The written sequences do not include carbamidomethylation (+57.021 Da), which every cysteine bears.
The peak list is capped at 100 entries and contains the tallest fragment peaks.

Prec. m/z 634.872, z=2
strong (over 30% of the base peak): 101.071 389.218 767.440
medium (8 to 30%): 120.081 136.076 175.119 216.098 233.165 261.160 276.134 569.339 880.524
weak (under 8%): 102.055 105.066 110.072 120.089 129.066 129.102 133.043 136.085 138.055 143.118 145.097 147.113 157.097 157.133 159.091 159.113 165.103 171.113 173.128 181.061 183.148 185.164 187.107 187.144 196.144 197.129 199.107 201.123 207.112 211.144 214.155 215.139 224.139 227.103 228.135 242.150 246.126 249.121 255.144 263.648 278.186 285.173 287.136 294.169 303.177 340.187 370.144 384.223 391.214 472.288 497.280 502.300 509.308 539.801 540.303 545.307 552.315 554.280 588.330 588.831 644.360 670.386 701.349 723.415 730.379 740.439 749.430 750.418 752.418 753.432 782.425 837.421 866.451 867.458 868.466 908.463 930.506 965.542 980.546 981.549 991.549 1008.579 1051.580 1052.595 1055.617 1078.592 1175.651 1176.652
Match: LFQLPTPPLSR
Confidence in the match: 0.99
PTMs: none | Calculated monoisotopic mass: 1267.7289 Da | Share of listed intensity explained: 64% | Bond coverage: 7 of 10 | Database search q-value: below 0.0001 | Precursor neutral mass: 1267.729 Da | Residues whose order the peaks leave open: L1-F2, P8-S10
Peak assignments: 101.071 -> imm. Q; 120.081 -> imm. F; 171.113 -> int PT-28; 173.128 -> int LS-28; 175.119 -> y(1); 183.148 -> int LP-28; 199.107 -> int PT; 201.123 -> int LS; 211.144 -> int LP; 214.155 -> int QL-28; 233.165 -> a(2); 242.150 -> int QL; 261.160 -> b(2); 276.134 -> int FQ; 285.173 -> y(5)^2; 384.223 -> y(7)^2; 389.218 -> b(3); 472.288 -> y(4); 502.300 -> b(4); 552.315 -> y(5)-17; 569.339 -> y(5); 670.386 -> y(6); 749.430 -> y(7)-18; 750.418 -> y(7)-17; 767.440 -> y(7); 880.524 -> y(8); 991.549 -> y(9)-17; 1008.579 -> y(9)

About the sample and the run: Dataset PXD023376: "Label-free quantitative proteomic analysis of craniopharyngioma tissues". The sample derives from Homo sapiens. Sample details: material: tumor tissue; clinical group: adamantinomatous craniopharyngioma. Protease: trypsin. Instrument = Q Exactive Plus; fragmentation = HCD.